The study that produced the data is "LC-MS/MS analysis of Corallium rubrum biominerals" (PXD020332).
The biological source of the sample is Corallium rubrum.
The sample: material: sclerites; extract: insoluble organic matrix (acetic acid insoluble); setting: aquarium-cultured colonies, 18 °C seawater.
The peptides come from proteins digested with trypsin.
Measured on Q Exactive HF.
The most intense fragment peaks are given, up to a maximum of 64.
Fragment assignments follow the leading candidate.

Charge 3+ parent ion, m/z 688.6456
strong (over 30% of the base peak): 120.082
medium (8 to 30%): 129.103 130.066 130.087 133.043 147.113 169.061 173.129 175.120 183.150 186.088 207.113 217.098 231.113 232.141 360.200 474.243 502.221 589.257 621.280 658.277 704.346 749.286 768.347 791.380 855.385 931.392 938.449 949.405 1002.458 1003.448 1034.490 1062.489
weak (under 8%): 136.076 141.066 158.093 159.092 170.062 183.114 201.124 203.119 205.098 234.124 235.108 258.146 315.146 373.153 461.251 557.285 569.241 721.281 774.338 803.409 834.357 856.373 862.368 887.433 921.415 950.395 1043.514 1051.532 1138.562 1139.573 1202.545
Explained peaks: y1 +R = 175.120, y2 +G = 232.141, y3 +Q = 360.200, y4 +N = 474.243, y5 +M[Oxidation] = 621.280, y6 +F = 768.347, y7 +S = 855.385, y8 +F = 1002.458, b3 +[Carbamidomethyl]-RQC[Carbamidomethyl] = 502.221, b4 +S = 589.257, b5 +C[Carbamidomethyl] = 749.286, b6 +I = 862.368, b7 +S = 949.405, b8 +I = 1062.489, y1-NH3 = 158.093, y5-CH4SO = 557.285, y6-CH4SO = 704.346, y7-CH4SO = 791.380, y8-CH4SO = 938.449, y9-CH4SO = 1051.532, y10-CH4SO = 1138.562, b7-H2O = 931.392, a8 = 1034.490, internal IS-CO = 173.129, internal IS-H2O = 183.114, internal QG = 186.088, internal IS = 201.124, internal FS-CO = 207.113, internal FS-H2O = 217.098, internal FS = 235.108, immonium F = 120.082, immonium C(cam) = 133.043, y10-CH4SO+i = 1139.573
Peptide: [Carbamidomethyl]-RQC[Carbamidomethyl]SC[Carbamidomethyl]ISIFSFM[Oxidation]NQGR
Confidence in the match: moderate, 70%
Other candidates: none close